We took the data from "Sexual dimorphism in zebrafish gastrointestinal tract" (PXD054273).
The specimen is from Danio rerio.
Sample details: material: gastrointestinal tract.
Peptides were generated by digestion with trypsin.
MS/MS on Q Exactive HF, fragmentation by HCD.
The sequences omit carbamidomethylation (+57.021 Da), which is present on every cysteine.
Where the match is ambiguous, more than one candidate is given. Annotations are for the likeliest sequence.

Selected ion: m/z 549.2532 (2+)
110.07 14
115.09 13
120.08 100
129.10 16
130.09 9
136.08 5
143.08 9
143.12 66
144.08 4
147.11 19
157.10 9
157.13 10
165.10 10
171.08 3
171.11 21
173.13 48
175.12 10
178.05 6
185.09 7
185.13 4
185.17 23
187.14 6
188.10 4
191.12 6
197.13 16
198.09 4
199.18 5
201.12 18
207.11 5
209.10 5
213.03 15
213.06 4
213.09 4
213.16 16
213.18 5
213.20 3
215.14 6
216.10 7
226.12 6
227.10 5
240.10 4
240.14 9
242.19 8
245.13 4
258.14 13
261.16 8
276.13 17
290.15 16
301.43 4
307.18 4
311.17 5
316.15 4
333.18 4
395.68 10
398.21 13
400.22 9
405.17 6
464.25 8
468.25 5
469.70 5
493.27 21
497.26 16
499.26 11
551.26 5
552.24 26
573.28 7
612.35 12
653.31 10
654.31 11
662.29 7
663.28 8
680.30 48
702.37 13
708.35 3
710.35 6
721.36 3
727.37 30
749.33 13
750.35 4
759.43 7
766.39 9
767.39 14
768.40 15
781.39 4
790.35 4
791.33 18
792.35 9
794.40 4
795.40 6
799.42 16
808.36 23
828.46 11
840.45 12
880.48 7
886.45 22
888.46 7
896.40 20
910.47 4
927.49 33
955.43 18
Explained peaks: [(405.17, "y3"), (552.24, "y4"), (680.30, "y5"), (955.43, "y7"), (143.08, "b2"), (290.15, "b3"), (808.36, "b7"), (662.29, "y5-H2O"), (663.28, "y5-NH3"), (395.68, "y6-H2O²⁺"), (469.70, "y7-NH3²⁺"), (790.35, "b7-H2O"), (791.33, "b7-NH3"), (115.09, "a2"), (120.08, "immonium F")]
Leading candidate: AAFQQFDRD
Confidence: very high
Next best: n/a
Modified residues: none
Error: -1.8 ppm
Share of listed intensity explained: 26%
Backbone bonds with an ion: 6 of 8
Source protein: Peflin (pef1, Q6DC93)
Location: 174-182
Neutral mass: 1096.492 Da
Specificity: one end was not made by the enzyme